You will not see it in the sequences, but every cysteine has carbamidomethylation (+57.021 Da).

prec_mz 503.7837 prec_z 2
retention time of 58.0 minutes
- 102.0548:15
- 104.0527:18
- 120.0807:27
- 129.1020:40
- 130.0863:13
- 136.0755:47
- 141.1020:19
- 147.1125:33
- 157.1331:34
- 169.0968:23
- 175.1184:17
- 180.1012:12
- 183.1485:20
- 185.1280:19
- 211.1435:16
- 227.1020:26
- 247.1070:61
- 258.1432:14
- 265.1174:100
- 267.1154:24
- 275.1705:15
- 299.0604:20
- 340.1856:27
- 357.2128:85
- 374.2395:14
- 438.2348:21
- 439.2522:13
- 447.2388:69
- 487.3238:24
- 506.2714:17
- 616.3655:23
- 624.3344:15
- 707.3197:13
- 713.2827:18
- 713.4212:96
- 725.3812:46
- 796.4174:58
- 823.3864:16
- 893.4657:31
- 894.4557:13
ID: LPATFTATGK
Confidence: almost certain
Competing matches: none close
Theoretical neutral mass: 1005.5495 Da
Matched intensity: 32%
Bond coverage: 5 of 9
Measured neutral mass: 1005.553 Da
Fragment annotation:
- 102.0548:15 [?]
- 104.0527:18 [?]
- 120.0807:27 [immonium F]
- 129.1020:40 [y1-H2O]
- 130.0863:13 [y1-NH3]
- 136.0755:47 [?]
- 141.1020:19 [?]
- 147.1125:33 [y1]
- 157.1331:34 [?]
- 169.0968:23 [?]
- 175.1184:17 [?]
- 180.1012:12 [?]
- 183.1485:20 [a2]
- 185.1280:19 [?]
- 211.1435:16 [b2]
- 227.1020:26 [?]
- 247.1070:61 [?]
- 258.1432:14 [?]
- 265.1174:100 [?]
- 267.1154:24 [?]
- 275.1705:15 [?]
- 299.0604:20 [?]
- 340.1856:27 [?]
- 357.2128:85 [?]
- 374.2395:14 [?]
- 438.2348:21 [y9-H2O^2]
- 439.2522:13 [?]
- 447.2388:69 [y9^2]
- 487.3238:24 [?]
- 506.2714:17 [?]
- 616.3655:23 [?]
- 624.3344:15 [y6]
- 707.3197:13 [?]
- 713.2827:18 [?]
- 713.4212:96 [?]
- 725.3812:46 [y7]
- 796.4174:58 [y8]
- 823.3864:16 [?]
- 893.4657:31 [y9]
- 894.4557:13 [?]

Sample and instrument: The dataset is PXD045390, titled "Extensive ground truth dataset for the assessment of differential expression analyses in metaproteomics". Protein cleavage by trypsin. How were the spectra acquired? On Orbitrap Exploris 480, using HCD.